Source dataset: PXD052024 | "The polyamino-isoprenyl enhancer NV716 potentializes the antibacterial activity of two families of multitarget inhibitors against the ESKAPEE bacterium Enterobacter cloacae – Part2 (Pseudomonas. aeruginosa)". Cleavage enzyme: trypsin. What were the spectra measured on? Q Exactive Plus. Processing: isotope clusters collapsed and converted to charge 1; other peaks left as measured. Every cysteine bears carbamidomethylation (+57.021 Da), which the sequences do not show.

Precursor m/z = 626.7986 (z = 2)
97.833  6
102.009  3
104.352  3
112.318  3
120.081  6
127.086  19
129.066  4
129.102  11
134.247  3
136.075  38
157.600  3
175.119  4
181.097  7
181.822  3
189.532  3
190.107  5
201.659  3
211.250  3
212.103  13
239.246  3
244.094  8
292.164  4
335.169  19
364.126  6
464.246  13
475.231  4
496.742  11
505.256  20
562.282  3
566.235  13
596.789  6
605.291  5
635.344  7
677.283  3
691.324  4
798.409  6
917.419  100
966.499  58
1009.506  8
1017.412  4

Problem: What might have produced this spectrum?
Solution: AGDPNYK(carb)STTR
ID confidence: highly likely

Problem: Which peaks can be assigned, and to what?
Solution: b2 = 129.066 | immonium Y = 136.075 | y1 = 175.119 | b3 = 244.094 | y4 = 464.246 | y8-NH3++ = 496.742 | y8++ = 505.256 | y5 = 635.344 | y6 = 798.409 | y8 = 1009.506